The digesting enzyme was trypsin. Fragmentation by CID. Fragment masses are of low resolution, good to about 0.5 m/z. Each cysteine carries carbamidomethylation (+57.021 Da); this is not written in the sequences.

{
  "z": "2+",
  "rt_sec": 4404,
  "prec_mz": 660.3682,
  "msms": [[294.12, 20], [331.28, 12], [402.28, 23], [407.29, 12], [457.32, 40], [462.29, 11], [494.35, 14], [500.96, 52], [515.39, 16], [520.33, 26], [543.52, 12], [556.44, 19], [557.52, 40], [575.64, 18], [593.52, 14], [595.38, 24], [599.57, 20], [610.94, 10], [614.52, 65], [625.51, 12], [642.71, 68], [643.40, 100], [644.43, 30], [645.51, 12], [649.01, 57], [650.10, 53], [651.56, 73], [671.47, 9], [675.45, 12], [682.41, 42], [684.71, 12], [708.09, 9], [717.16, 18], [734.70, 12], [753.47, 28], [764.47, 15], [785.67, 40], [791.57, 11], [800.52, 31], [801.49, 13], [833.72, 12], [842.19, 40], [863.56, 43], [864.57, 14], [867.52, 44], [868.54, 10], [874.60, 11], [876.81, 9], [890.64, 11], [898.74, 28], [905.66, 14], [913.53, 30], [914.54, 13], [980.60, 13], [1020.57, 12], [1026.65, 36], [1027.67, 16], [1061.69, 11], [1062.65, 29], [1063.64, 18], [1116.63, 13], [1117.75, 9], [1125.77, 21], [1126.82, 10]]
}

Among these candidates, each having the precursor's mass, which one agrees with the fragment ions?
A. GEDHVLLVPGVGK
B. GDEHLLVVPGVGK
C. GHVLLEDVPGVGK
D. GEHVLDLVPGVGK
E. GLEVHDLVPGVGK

Select C (GHVLLEDVPGVGK). b and y ions matched: 6 for A, 5 for B, 14 for C, 6 for D and 8 for E.

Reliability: confident
Labelled peaks:
* 294.12 = b3
* 407.29 = b4
* 457.32 = y5
* 520.33 = b5
* 556.44 = y6
* 651.56 = precursor-H2O^2
* 671.47 = y7
* 764.47 = b7
* 800.52 = y8
* 801.49 = y8+i
* 863.56 = b8
* 864.57 = b8+i
* 913.53 = y9
* 914.54 = y9+i
* 1026.65 = y10
* 1027.67 = y10+i
* 1116.63 = b11
* 1117.75 = b11+i
* 1125.77 = y11
* 1126.82 = y11+i